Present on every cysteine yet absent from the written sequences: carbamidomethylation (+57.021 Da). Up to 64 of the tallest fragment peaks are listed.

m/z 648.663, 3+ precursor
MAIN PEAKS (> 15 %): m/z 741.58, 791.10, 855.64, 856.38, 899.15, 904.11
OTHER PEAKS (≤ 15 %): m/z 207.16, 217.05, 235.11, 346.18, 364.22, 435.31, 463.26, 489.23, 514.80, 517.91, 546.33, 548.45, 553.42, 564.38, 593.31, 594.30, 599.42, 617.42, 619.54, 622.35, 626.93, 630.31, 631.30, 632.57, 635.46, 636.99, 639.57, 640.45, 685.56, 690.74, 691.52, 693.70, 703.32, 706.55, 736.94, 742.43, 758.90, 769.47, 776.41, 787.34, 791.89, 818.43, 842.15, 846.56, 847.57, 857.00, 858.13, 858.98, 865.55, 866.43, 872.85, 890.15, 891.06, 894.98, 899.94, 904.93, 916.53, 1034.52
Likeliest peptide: FSEVTFQAGPEDKYVVK
Confidence in the match: near certain, 99%
Lower-ranked matches: n/a
Modifications: none | Molecular formula: C90H134N20O28 | Calculated mass: 1942.9676 Da | Explained intensity: 56% | Bond coverage: 8 of 16 | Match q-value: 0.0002 | Residues the ladder does not order: G9-K17
Assigned peaks: 207.16 is a2, 217.05 is b2-18, 235.11 is b2, 346.18 is b3-18, 364.22 is b3, 463.26 is b4, 517.91 is y9(2+), 546.33 is b5-18, 553.42 is y10(2+), 564.38 is b5, 617.42 is y11(2+), 690.74 is y12(2+), 741.58 is y13(2+), 791.10 is y14(2+), 855.64 is y15(2+), 899.15 is y16(2+), 1034.52 is y9

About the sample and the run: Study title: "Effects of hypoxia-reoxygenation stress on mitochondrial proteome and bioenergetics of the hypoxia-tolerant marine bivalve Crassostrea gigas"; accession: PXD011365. Organism(s): Magallana gigas. The digest was prepared with trypsin. Expect fragment mass errors of up to 0.5 m/z.